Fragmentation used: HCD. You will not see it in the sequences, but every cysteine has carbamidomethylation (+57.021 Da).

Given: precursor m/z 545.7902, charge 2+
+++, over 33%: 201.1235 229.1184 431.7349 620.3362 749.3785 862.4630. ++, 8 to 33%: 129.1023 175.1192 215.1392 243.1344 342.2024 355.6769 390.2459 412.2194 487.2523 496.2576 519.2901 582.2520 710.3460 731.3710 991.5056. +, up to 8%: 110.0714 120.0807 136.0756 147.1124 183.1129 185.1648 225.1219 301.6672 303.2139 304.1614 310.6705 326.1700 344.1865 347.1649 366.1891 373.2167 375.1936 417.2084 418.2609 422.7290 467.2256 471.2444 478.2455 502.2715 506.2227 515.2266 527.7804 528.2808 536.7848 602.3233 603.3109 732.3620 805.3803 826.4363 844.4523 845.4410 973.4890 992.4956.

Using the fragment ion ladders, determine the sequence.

With a charge of 2+, the precursor at m/z 545.7902 amounts to 1089.566 Da as a neutral molecule.

y ladder (C-terminus first), start = water + proton (19.018):
y1 175.1192: +156.1014 = R
y2 303.2139: +128.0947 = K
y3 390.2459: +87.0320 = S
y4 519.2901: +129.0442 = E
y5 620.3362: +101.0461 = T
y6 749.3785: +129.0423 = E
y7 862.4630: +113.0845 = L/I
y8 991.5056: +129.0426 = possibly E
Taking the last y ion from MH+ leaves 99.07 = V

Reading the b ions from the N-terminus, with a proton (1.007) as the start:
b2 229.1184: +228.1111 = a gap consistent with D + L/I, or E + V, or M + P
b3 342.2024: +113.0840 = L/I
b4 471.2444: +129.0420 = E

What the steps support is V[129.0426 Da]LETESKR; they leave the rest open. Each L may be isoleucine.

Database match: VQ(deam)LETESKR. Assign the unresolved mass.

Q(deam) weighs 129.043, for the gap of 129.0426.
Its calculated mass is 1089.567 Da, and the precursor gives 1089.566.

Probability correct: 99%
Fragment annotation: 862.4630: y7, 229.1184: b2, 749.3785: y6, 620.3362: y5, 201.1235: a2, 431.7349: y7^2+, 496.2576: y8^2+, 175.1192: y1, 487.2523: y8-H2O^2+, 991.5056: y8, 390.2459: y3, 519.2901: y4, 215.1392: Q(deam)L-CO internal, 243.1344: Q(deam)L internal, 731.3710: y6-H2O, 342.2024: b3, 422.7290: y7-H2O^2+, 366.1891: y6-H2O^2+, 536.7848: prec-H2O^2+, 973.4890: y8-H2O, 471.2444: b4, 844.4523: y7-H2O, 845.4410: y7-NH3, 310.6705: y5^2+, 303.2139: y2, 301.6672: y5-H2O^2+, 603.3109: y5-NH3, 375.1936: y6^2+, 373.2167: y3-NH3, 602.3233: y5-H2O